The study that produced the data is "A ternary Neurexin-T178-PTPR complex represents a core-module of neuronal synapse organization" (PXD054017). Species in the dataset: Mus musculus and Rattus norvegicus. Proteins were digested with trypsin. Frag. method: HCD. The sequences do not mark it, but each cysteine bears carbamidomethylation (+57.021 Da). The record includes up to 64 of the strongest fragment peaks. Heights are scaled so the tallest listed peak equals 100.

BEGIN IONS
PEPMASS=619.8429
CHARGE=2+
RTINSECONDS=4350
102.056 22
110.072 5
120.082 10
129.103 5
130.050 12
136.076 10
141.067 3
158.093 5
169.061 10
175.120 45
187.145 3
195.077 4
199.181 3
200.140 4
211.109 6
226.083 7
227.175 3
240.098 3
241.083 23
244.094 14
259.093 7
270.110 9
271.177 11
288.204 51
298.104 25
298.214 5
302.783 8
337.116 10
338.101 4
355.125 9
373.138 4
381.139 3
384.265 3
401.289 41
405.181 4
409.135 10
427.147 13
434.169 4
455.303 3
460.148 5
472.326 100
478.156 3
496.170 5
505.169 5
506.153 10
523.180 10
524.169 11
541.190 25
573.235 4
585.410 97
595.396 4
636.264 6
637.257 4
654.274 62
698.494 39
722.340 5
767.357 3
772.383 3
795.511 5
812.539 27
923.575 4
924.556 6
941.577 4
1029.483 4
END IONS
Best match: (pyro)-QGEENLLAILR
Confidence in the match: 99%
PTMs: cyclisation to pyroglutamate on the N-terminus
Chemical formula: C54H91N15O18
Calculated mass: 1237.6667 Da
Error: +3.7 ppm
Matched intensity: 83%
Cleavages seen: 9 of 10
Observed mass: 1237.671 Da
Order taken from the database: Q1-G2
Peak identities: 472.326 = y4; 585.410 = y5; 654.274 = b6; 288.204 = y2; 175.120 = y1; 401.289 = y3; 698.494 = y6; 812.539 = y7; 541.190 = b5; 298.104 = b3; 241.083 = internal EE-H2O; 102.056 = immonium E; 244.094 = internal EN; 427.147 = b4; 271.177 = y2-NH3; 524.169 = b5-NH3; 523.180 = b5-H2O; 409.135 = b4-H2O; 169.061 = b2; 270.110 = a3; 355.125 = internal EEN-H2O; 259.093 = internal EE; 226.083 = internal EN-H2O; 636.264 = b6-H2O; 924.556 = y8-NH3; 795.511 = y7-NH3; 298.214 = internal LLA; 158.093 = y1-NH3; 923.575 = y8-H2O; 373.138 = internal EEN; 941.577 = y8; 767.357 = b7; 199.181 = internal LL-CO; 141.067 = a2; 227.175 = internal LL; 455.303 = y4-NH3; 384.265 = y3-NH3